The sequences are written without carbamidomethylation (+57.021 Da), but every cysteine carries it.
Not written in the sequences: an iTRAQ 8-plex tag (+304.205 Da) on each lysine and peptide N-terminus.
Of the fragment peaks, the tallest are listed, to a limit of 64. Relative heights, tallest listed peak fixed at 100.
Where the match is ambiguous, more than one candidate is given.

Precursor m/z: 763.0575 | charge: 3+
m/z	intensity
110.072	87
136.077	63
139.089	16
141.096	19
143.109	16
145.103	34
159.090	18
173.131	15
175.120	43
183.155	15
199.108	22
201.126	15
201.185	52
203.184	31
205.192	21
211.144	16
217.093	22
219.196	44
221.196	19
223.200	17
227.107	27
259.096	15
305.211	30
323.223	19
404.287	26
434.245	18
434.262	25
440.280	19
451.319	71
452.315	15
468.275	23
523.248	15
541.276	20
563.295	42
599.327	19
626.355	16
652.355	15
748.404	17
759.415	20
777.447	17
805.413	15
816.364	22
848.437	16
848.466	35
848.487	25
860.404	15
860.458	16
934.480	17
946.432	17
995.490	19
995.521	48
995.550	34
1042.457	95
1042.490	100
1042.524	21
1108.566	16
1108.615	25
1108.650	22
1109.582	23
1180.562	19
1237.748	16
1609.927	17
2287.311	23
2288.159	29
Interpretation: EELTAFLHPEEFPHMR (90%)
Theoretical neutral mass: 2286.1410 Da; Mass error: +4.2 ppm; Bond coverage: 7 of 15; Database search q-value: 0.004; Protein's organism: Felis catus; Stretches of unproven order: L3-A5, P9-M15
What each peak is:
110.072	87	imm. H
136.077	63	unknown
139.089	16	unknown
141.096	19	unknown
143.109	16	unknown
145.103	34	unknown
159.090	18	unknown
173.131	15	unknown
175.120	43	y1
183.155	15	unknown
199.108	22	unknown
201.126	15	unknown
201.185	52	unknown
203.184	31	unknown
205.192	21	unknown
211.144	16	unknown
217.093	22	unknown
219.196	44	unknown
221.196	19	unknown
223.200	17	unknown
227.107	27	unknown
259.096	15	unknown
305.211	30	tag ion
323.223	19	unknown
404.287	26	unknown
434.245	18	unknown
434.262	25	b1
440.280	19	unknown
451.319	71	unknown
452.315	15	unknown
468.275	23	unknown
523.248	15	y4-NH3
541.276	20	unknown
563.295	42	b2
599.327	19	unknown
626.355	16	unknown
652.355	15	unknown
748.404	17	unknown
759.415	20	b4-H2O
777.447	17	unknown
805.413	15	unknown
816.364	22	unknown
848.437	16	unknown
848.466	35	b5
848.487	25	unknown
860.404	15	unknown
860.458	16	unknown
934.480	17	unknown
946.432	17	unknown
995.490	19	unknown
995.521	48	b6
995.550	34	unknown
1042.457	95	unknown
1042.490	100	y8
1042.524	21	unknown
1108.566	16	unknown
1108.615	25	b7
1108.650	22	unknown
1109.582	23	unknown
1180.562	19	unknown
1237.748	16	unknown
1609.927	17	unknown
2287.311	23	unknown
2288.159	29	unknown

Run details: Sample: Felis catus. Experimental condition: time: 7 days post-infection. Digestion: trypsin. The instrument was TripleTOF 5600.